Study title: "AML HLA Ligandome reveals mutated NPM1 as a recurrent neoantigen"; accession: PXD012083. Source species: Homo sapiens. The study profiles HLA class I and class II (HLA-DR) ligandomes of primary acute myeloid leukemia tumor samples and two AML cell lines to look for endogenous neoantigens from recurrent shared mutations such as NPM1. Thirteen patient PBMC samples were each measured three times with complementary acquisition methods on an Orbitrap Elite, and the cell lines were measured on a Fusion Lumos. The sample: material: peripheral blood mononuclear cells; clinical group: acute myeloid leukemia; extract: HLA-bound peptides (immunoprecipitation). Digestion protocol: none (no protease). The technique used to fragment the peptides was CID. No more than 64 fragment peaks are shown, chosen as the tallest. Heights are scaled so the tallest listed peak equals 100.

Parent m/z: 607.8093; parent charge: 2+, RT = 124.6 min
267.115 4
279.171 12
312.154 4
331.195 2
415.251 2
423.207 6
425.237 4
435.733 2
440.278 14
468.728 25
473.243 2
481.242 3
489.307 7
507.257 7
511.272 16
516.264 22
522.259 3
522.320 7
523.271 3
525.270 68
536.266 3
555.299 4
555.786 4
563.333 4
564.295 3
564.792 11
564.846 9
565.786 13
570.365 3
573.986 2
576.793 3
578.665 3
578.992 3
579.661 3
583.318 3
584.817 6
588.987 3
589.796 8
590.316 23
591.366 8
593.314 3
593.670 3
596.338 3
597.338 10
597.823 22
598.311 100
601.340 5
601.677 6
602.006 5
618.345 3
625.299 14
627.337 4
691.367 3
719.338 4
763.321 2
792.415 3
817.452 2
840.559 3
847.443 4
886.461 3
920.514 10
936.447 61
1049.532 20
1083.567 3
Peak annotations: y2 at 279.171; y5 at 590.316; y6 at 691.367; y7 at 792.415; y8 at 920.514; y9 at 1083.567; b3 at 423.207; b5 at 625.299; b8 at 936.447; b8++ at 468.728; b9 at 1049.532; b9++ at 525.270; b9-H2O++ at 516.264; a2 at 267.115; int(PDV) at 312.154; int(KTT) at 331.195; int(PDVI) at 425.237
Call: MYKTTPDVIF
Posterior probability: 99%
PTMs: none | Monoisotopic mass: 1213.6053 Da | Explained intensity: 46% | Protein match: Small ribosomal subunit protein eS24 (RPS24, P62847) | Protein positions: 47-56 | Taxon: Homo sapiens